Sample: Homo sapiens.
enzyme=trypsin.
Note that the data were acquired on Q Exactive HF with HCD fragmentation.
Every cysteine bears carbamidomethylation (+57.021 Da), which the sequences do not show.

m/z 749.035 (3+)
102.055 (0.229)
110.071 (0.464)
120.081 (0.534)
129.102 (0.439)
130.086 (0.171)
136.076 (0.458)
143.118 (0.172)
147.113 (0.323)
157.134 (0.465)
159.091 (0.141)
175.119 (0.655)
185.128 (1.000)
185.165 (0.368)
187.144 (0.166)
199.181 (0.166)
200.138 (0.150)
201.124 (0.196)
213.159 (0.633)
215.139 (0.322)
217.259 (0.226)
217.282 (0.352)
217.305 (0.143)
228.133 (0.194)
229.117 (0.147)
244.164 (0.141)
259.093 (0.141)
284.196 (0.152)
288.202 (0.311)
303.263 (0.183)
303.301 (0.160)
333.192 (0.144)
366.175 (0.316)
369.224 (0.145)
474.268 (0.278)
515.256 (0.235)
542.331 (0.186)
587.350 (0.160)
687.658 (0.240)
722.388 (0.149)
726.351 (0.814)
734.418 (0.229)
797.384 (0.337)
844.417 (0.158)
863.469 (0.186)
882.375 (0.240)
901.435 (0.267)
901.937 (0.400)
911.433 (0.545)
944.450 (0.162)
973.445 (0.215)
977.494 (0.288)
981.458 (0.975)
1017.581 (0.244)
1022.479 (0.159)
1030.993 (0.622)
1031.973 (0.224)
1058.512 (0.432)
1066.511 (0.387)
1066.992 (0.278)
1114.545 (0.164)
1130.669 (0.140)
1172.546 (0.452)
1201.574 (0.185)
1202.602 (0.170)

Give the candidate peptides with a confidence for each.
IAVCDEDKLSHNEFIGEIR (prob. 99%)

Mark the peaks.
102.055 immonium E, 110.071 immonium H, 120.081 immonium F, 157.134 a(2), 175.119 y(1), 185.128 b(2), 284.196 b(3), 288.202 y(2), 474.268 y(4), 587.350 y(5), 687.658 y(17)^3+, 734.418 y(6), 863.469 y(7), 901.435 y(15)^2+, 901.937 y(15)^2+ isotope, 977.494 y(8), 981.458 y(16)^2+, 1022.479 y(17)-NH3^2+, 1030.993 y(17)^2+, 1066.511 y(18)^2+, 1114.545 y(9), 1201.574 y(10)
Likely also present: VLINFNAPNPQDR/2 at m/z 749.40, with 213.159 b(2), 515.256 y(4), 726.351 y(6), 797.384 y(7), 911.433 y(8), 1172.546 y(10)